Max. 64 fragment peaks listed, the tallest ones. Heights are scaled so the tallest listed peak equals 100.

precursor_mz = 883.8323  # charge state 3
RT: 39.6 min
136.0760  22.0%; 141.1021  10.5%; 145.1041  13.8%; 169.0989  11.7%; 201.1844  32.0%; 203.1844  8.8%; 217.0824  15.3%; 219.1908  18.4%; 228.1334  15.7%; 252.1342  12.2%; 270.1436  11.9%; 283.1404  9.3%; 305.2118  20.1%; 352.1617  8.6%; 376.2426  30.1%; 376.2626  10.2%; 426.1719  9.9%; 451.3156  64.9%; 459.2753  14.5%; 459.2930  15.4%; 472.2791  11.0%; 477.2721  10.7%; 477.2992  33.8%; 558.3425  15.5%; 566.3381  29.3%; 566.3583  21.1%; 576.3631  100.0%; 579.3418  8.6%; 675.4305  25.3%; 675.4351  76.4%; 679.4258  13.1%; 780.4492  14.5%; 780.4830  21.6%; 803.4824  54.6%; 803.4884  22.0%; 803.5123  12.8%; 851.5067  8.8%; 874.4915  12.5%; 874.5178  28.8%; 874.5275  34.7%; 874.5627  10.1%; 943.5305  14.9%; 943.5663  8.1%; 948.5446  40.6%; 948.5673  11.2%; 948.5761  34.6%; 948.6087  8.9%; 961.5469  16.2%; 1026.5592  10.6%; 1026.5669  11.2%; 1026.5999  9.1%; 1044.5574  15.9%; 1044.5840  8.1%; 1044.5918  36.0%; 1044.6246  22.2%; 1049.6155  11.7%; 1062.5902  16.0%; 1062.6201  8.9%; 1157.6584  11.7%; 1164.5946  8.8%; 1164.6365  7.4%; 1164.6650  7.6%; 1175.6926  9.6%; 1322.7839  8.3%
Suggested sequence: (itraq8)-ATVVQASTIFYDTPATLDK(itraq8)
Est. probability: 99%
Elemental formula: C106[13C]14H193N27[15N]2O37; Theoretical neutral mass: 2648.4523 Da; Matched intensity: 53%; Bonds covered: 18 of 18; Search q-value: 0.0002
Fragment annotation:
Imm-Y	136.0760
internal DT	217.0824
internal VQ	228.1334
internal TPA-H2O	252.1342
internal TPA	270.1436
tag ion	305.2118
b1	376.2426
y1	451.3156
b2-H2O	459.2930
b2	477.2992
y2	566.3381
b3	576.3631
b4	675.4351
y3	679.4258
y4	780.4830
b5	803.4884
y5	851.5067
b6	874.5275
b7-H2O	943.5663
y6	948.5673
b7	961.5469
b8-H2O	1044.5918
y7	1049.6155
b8	1062.6201
y8	1164.6365
b9	1175.6926
b10	1322.7839

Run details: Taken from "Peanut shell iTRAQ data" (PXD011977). The sample is from Arachis hypogaea. Experimental condition: run type: fraction series; material: shell; extract: high-pH reversed-phase peptide fraction; itraq channels: mixed treatment conditions. Digestion of the proteins employed trypsin. Source instrument: TripleTOF 5600.